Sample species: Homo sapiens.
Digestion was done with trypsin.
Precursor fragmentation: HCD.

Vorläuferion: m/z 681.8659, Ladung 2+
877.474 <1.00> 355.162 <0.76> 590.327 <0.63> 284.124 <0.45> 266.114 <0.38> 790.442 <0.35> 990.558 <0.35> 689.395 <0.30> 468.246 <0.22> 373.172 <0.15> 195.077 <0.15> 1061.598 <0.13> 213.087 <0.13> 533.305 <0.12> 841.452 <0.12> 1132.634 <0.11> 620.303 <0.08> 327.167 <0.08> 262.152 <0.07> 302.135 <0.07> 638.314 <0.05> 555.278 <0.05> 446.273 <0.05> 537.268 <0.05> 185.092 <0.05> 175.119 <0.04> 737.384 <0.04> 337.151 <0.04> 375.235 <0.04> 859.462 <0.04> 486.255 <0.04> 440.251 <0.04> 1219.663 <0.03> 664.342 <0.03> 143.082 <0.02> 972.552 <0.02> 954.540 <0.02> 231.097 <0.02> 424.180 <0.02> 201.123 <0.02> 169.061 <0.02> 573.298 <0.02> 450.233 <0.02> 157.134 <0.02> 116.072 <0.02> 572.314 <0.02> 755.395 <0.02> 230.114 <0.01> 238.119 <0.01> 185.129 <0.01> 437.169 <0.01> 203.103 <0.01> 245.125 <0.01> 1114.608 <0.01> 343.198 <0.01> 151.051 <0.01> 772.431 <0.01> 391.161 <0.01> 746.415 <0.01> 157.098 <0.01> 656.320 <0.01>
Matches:
  [Acetyl]-TSAALSTVGSAISR, 99%
Elemental formula: C56H99N17O22 | Calculated monoisotopic mass: 1361.7151 Da | Share of listed intensity explained: 81% | From protein: Tumor protein D54 (TPD52L2, O43399) | Organism: Homo sapiens | Precursor neutral mass: 1361.717 Da
Peak labels:
877.474 <1.00> [y9] 355.162 <0.76> [b4-H2O] 590.327 <0.63> [y6] 284.124 <0.45> [b3-H2O] 266.114 <0.38> [n/a] 790.442 <0.35> [y8] 990.558 <0.35> [y10] 689.395 <0.30> [y7] 468.246 <0.22> [b5-H2O] 373.172 <0.15> [b4] 195.077 <0.15> [n/a] 1061.598 <0.13> [y11] 213.087 <0.13> [b2-H2O] 533.305 <0.12> [y5] 841.452 <0.12> [n/a] 1132.634 <0.11> [y12] 620.303 <0.08> [n/a] 327.167 <0.08> [n/a] 262.152 <0.07> [y2] 302.135 <0.07> [b3] 638.314 <0.05> [n/a] 555.278 <0.05> [b6-H2O] 446.273 <0.05> [y4] 537.268 <0.05> [n/a] 185.092 <0.05> [n/a] 175.119 <0.04> [y1] 737.384 <0.04> [n/a] 337.151 <0.04> [n/a] 375.235 <0.04> [y3] 859.462 <0.04> [y9-H2O] 486.255 <0.04> [b5] 440.251 <0.04> [n/a] 1219.663 <0.03> [y13] 664.342 <0.03> [n/a] 143.082 <0.02> [internal-AA] 972.552 <0.02> [y10-H2O] 954.540 <0.02> [n/a] 231.097 <0.02> [b2] 424.180 <0.02> [n/a] 201.123 <0.02> [internal-LS] 169.061 <0.02> [n/a] 573.298 <0.02> [n/a] 450.233 <0.02> [n/a] 157.134 <0.02> [internal-AL-CO] 116.072 <0.02> [a1] 572.314 <0.02> [y6-H2O] 755.395 <0.02> [b8-H2O] 230.114 <0.01> [internal-SAA] 238.119 <0.01> [n/a] 185.129 <0.01> [internal-AL] 437.169 <0.01> [n/a] 203.103 <0.01> [a2] 245.125 <0.01> [y2-NH3] 1114.608 <0.01> [n/a] 343.198 <0.01> [internal-SAAL] 151.051 <0.01> [n/a] 772.431 <0.01> [y8-H2O] 391.161 <0.01> [n/a] 746.415 <0.01> [n/a] 157.098 <0.01> [internal-VG] 656.320 <0.01> [b7-H2O]